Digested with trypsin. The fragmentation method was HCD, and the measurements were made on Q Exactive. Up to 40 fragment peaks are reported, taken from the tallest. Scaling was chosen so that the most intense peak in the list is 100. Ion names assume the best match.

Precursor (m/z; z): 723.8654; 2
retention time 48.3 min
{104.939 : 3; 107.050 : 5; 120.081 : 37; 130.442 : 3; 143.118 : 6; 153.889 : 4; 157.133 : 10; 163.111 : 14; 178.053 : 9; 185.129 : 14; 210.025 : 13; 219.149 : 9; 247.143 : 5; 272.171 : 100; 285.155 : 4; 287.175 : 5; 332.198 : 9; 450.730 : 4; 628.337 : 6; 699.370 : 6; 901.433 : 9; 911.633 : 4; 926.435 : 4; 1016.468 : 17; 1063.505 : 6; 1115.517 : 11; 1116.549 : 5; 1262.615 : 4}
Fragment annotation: 272.17 y2, 628.34 y6, 699.37 y7, 901.43 y9, 1016.47 y10, 1115.52 y11, 1262.62 y12, 185.13 b2, 332.20 b3, 157.13 a2, 219.15 int FV-CO, 247.14 int FV, 120.08 imm. F
Match: ALFVDSDAGAIDPR [99%]
Modified residues: none
Elemental formula: C63H99N17O22
Monoisotopic mass: 1445.7151 Da
Precursor mass error: +0.8 ppm
Backbone bonds with an ion: 7 of 13
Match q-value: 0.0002